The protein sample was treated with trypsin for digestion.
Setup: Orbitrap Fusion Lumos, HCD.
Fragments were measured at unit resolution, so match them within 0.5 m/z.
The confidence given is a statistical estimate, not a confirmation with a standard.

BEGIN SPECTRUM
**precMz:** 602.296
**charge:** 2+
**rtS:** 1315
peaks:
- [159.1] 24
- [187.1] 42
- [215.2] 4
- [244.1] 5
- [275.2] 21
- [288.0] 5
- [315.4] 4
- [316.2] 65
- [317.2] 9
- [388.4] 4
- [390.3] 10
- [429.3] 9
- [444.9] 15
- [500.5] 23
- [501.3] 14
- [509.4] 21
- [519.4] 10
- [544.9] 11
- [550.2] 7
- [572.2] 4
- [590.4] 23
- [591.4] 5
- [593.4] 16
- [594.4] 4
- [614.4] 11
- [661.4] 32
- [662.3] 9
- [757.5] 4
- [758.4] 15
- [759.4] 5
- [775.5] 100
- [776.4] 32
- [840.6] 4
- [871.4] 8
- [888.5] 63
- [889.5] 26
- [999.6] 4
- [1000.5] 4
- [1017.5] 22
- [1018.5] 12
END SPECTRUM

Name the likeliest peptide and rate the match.
DAELNAAEDKK
Posterior probability: 0.99

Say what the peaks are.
[(159.1, "a(2)"), (187.1, "b(2)"), (275.2, "y(2)"), (288.0, "a(3)"), (316.2, "b(3)"), (388.4, "y(7)(2+)"), (390.3, "y(3)"), (429.3, "b(4)"), (444.9, "y(8)(2+)"), (500.5, "y(9)-H2O(2+)"), (509.4, "y(9)(2+)"), (519.4, "y(4)"), (544.9, "y(10)(2+)"), (590.4, "y(5)"), (591.4, "y(5)+i"), (593.4, "precursor-H2O(2+)"), (614.4, "b(6)"), (661.4, "y(6)"), (662.3, "y(6)+i"), (757.5, "y(7)-H2O"), (758.4, "y(7)-NH3"), (759.4, "y(7)-NH3+i"), (775.5, "y(7)"), (776.4, "y(7)+i"), (871.4, "y(8)-NH3"), (888.5, "y(8)"), (889.5, "y(8)+i"), (999.6, "y(9)-H2O"), (1000.5, "y(9)-NH3"), (1017.5, "y(9)"), (1018.5, "y(9)+i")]

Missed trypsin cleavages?
1, namely after K10.

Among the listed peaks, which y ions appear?
y2, y3, y4, y5, y6, y7, y8, y9 and y10.

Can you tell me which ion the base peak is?
What appears at m/z 775.5 is y(7), namely the last 7 residues (NAAEDKK), charge 1+.

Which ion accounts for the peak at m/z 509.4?
For m/z 509.4, the assignment is y(9)(2+): the last 9 residues (ELNAAEDKK), charge 2+.